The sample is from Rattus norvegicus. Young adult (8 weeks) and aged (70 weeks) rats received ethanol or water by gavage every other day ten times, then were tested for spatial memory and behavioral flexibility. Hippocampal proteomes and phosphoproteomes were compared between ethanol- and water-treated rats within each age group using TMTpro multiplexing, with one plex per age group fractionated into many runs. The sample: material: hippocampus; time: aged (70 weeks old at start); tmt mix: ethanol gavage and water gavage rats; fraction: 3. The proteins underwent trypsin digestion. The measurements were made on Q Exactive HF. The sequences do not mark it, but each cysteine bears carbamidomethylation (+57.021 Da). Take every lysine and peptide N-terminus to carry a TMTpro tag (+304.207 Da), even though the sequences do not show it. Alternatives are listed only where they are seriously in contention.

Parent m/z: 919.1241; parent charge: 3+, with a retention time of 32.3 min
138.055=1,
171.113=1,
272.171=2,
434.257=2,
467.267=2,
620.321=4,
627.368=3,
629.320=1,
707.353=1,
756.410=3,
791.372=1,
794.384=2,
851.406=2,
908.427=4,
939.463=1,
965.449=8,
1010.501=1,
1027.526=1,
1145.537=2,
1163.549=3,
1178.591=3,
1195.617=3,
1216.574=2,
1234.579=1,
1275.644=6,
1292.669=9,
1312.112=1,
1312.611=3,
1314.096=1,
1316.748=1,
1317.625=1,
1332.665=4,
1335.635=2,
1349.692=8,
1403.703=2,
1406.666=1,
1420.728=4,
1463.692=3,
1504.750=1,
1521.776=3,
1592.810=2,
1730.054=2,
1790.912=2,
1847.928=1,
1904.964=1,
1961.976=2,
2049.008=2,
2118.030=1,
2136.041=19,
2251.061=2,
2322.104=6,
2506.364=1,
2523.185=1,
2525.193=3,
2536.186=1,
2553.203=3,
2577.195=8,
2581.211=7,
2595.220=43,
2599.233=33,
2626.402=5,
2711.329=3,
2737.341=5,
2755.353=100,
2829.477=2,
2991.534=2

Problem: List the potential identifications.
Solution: {"EADSSGGGPTATAGPPAAAEEAQRPR": "very high, 99%"}

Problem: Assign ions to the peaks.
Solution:
272.171: y2+
434.257: b1+
620.321: b3+
627.368: y5+
707.353: b4+
756.410: y6+
794.384: b5+
851.406: b6+
908.427: b7+
939.463: y8-NH3+
965.449: b8+
1010.501: y9-NH3+
1027.526: y9+
1145.537: b10-H2O+
1163.549: b10+
1178.591: y11-NH3+
1195.617: y11+
1216.574: b11-H2O+
1234.579: b11+
1275.644: y12-NH3+
1292.669: y12+
1317.625: b12-H2O+
1332.665: y13-NH3+
1335.635: b12+
1349.692: y13+
1403.703: y14-NH3+
1406.666: b13+
1420.728: y14+
1463.692: b14+
1504.750: y15-NH3+
1521.776: y15+
1592.810: y16+
1790.912: y18+
1847.928: y19+
1904.964: y20+
1961.976: y21+
2049.008: y22+
2118.030: y23-H2O+
2136.041: y23+
2251.061: y24+
2322.104: y25+
2755.353: p+

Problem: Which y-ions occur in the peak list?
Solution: y2, y5, y6, y9, y11, y12, y13, y14, y15, y16, y18, y19, y20, y21, y22, y23, y24 and y25.

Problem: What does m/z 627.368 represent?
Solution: m/z 627.368: y5+, the last 5 residues (AQRPR), charge 1+.

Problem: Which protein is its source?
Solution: MTSS I-BAR domain containing 1 (Mtss1, A0ABK0LKU5), residues 505 to 530.

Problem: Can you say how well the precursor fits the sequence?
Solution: With a calculated m/z of 919.1237, the error comes to +0.4 ppm.